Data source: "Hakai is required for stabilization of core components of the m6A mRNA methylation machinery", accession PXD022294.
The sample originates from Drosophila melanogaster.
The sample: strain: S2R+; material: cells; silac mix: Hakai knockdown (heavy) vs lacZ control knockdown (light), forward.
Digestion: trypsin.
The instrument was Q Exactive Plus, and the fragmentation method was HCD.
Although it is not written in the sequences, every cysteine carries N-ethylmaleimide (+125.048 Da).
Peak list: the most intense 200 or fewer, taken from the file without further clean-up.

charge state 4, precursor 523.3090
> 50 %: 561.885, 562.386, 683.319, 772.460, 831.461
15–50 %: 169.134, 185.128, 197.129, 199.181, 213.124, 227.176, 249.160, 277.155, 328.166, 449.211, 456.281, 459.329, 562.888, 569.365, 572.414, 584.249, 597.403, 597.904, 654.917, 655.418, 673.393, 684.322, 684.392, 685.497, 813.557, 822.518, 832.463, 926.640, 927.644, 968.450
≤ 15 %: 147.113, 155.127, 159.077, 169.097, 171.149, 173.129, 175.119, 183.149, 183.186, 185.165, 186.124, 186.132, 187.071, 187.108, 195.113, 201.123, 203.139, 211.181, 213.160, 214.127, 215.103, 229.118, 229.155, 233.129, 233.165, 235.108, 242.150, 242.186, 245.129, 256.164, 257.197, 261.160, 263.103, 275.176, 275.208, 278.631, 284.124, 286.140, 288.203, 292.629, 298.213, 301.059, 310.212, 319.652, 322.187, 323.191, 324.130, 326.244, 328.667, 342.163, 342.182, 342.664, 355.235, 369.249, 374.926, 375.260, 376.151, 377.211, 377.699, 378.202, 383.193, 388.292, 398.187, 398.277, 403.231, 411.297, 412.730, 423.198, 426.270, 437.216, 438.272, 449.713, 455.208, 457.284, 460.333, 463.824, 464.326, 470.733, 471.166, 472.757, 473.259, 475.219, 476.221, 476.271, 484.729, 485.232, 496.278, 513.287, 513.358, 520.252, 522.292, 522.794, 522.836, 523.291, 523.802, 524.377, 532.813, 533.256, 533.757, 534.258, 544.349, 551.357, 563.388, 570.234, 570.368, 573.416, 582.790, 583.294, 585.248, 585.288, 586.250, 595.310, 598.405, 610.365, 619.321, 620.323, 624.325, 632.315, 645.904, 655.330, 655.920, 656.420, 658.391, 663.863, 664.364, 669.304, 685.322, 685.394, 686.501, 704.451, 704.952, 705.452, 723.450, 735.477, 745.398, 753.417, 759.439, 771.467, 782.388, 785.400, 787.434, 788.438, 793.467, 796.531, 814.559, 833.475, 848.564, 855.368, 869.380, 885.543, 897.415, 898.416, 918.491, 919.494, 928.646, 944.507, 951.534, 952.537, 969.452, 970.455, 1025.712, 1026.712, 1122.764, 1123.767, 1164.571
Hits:
  IM(ox)HGEVVDAPVLQILAIKK (99%)
Modified residues: oxidation on M2 | Chemical formula: C95H164N24O26S | Theoretical neutral mass: 2089.1969 Da | Mass error: +4.8 ppm | Intensity explained: 57% | Cleavages seen: 16 of 18 | Protein match: Replication protein A 70 kDa DNA-binding subunit (RPA1, Q24492) | Position in protein: 14-32 | Protein's organism: Drosophila melanogaster | Measured neutral mass: 2089.207 Da | Residues whose order the peaks leave open: I1-H3
Fragment annotation: y1 147.113 | internal GE-CO 159.077 | internal AP 169.097 | internal LA 185.128 | internal VL-CO 185.165 | internal LA M+1 186.132 | internal GE 187.071 | internal VD-CO 187.108 | b2-CH4SO 197.129 | internal IL-CO 199.181 | internal EV-CO 201.123 | internal VL 213.160 | internal VD 215.103 | internal IL 227.176 | internal EV 229.118 | internal LQ 242.150 | internal IK 242.186 | y2-H2O 257.197 | y2 275.208 | internal DAP 284.124 | internal GEV 286.140 | b5++ 292.629 | internal ILA 298.213 | internal PVL 310.212 | internal HGE 324.130 | b6++ 342.163 | b6++ M+1 342.664 | internal LQI 355.235 | y10+++ 374.926 | y10+++ M+1 375.260 | internal VDAP 383.193 | y3 388.292 | b3 398.187 | internal ILAI 411.297 | internal HGEV 423.198 | internal QILA 426.270 | internal PVLQ 438.272 | b8++ 449.211 | b8++ M+1 449.713 | b4 455.208 | y4 459.329 | y4 M+1 460.333 | y8++ 463.824 | y8++ M+1 464.326 | internal M(ox)HGE 471.166 | b9++ 484.729 | b9++ M+1 485.232 | y9++ 513.358 | b5-CH4SO 520.252 | b10++ 533.256 | b10++ M+1 533.757 | b10++ M+2 534.258 | internal PVLQI 551.357 | y10++ 561.885 | y10++ M+1 562.386 | y10++ M+2 562.888 | y10++ M+3 563.388 | y5 572.414 | y5 M+1 573.416 | b11++ 582.790 | b11++ M+1 583.294 | b5 584.249 | b5 M+1 585.248 | b5 M+2 586.250 | y11++ 597.403 | y11++ M+1 597.904 | y11++ M+2 598.405 | b6-CH4SO 619.321 | b6-CH4SO M+1 620.323 | y12++ 654.917 | y12++ M+1 655.418 | y12++ M+2 655.920 | y12++ M+3 656.420 | b6 683.319 | b6 M+1 684.322 | b6 M+2 685.322 | y6 685.497 | y6 M+1 686.501 | y13++ 704.451 | y13++ M+1 704.952 | y13++ M+2 705.452 | b7 782.388 | y7-NH3 796.531 | y7 813.557 | y7 M+1 814.559 | b8 897.415 | b8 M+1 898.416 | y8 926.640 | y8 M+1 927.644 | y8 M+2 928.646 | b9 968.450 | b9 M+1 969.452 | b9 M+2 970.455 | y9 1025.712 | y9 M+1 1026.712 | y10 1122.764 | y10 M+1 1123.767 | b11 1164.571